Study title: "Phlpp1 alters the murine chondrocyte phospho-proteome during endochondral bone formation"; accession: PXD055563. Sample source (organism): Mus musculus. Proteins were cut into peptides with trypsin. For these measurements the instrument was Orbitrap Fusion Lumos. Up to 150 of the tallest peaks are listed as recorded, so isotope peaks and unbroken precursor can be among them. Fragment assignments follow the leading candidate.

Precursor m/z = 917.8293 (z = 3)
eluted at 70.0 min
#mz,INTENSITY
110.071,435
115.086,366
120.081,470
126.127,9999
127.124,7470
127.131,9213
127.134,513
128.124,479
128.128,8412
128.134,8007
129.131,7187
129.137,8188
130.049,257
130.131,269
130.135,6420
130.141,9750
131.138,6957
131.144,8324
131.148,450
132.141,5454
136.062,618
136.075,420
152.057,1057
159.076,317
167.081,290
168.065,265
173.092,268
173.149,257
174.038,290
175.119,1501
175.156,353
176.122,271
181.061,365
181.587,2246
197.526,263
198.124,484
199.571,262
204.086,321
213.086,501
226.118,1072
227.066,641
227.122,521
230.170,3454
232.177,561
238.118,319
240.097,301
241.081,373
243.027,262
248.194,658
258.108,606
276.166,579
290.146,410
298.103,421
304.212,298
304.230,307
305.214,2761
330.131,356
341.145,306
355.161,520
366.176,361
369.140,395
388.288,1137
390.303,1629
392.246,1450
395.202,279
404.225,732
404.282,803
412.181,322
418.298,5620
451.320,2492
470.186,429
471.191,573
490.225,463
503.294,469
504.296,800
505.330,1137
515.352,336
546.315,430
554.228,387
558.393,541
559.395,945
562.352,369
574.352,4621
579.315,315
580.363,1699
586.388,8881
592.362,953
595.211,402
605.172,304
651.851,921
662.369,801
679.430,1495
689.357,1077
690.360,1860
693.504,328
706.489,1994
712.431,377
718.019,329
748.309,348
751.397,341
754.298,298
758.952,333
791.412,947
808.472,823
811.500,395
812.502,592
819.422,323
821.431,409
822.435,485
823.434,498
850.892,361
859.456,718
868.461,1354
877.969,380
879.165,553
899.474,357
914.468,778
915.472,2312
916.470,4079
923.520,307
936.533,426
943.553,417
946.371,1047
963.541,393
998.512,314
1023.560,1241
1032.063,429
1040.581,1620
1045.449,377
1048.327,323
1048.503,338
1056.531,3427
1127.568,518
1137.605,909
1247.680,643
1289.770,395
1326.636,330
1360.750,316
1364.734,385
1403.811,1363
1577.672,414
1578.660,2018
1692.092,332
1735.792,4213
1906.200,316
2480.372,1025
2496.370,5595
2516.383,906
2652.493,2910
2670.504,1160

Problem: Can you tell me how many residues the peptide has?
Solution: Residue count: 16.

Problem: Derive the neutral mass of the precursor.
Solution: Take the m/z, subtract 1.00728, multiply what remains by 3, and you get 2750.466 Da.

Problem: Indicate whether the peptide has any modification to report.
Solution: Yes, modified as follows: a TMTpro tag on the N-terminus, phosphorylation on S3, a TMTpro tag on K6 and a TMTpro tag on K16.

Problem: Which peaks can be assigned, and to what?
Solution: 451.320 y(1) +K(+304.21), 580.363 y(2) +E, 679.430 y(3) +V, 808.472 y(4) +E, 936.533 y(5) +Q, 1023.560 y(6) +S, 1137.605 y(7) +N, 1364.734 y(9) +NI, 963.541 y(11) 2+ +K(+304.21)E, 1040.581 y(13) 2+ +PG, 392.246 b(1) +(+304.21)-S, 505.330 b(2) +L, 751.397 b(8) 2+, 562.352 y(2)-H2O, 1032.063 y(13)-NH3 2+, 574.352 b(3)-H3PO4, 1289.770 b(7)-H3PO4, 1403.811 b(8)-H3PO4, 758.952 b(9)-H3PO4 2+, 899.474 b(11)-H2O 2+, 923.520 b(12)-H3PO4 2+, 305.214 whole tag, 126.127 reporter ion, 127.124 reporter ion, 127.131 reporter ion, 127.134 reporter ion, 128.124 reporter ion, 128.128 reporter ion, 128.134 reporter ion, 129.131 reporter ion, 129.137 reporter ion, 130.131 reporter ion, 130.135 reporter ion, 130.141 reporter ion, 131.138 reporter ion, 131.144 reporter ion, 131.148 reporter ion, 132.141 reporter ion

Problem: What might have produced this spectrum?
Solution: (+304.21)-SLS(+79.97)PGK(+304.21)ENINSQEVEK(+304.21)
Match confidence: 0.99

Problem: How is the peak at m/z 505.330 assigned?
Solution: That peak, m/z 505.330, is b(2): the first 2 residues (SL), charge 1+.

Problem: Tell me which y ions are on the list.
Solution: y1, y2, y3, y4, y5, y6, y7, y9, y11 and y13.

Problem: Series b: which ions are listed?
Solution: b1, b2 and b8.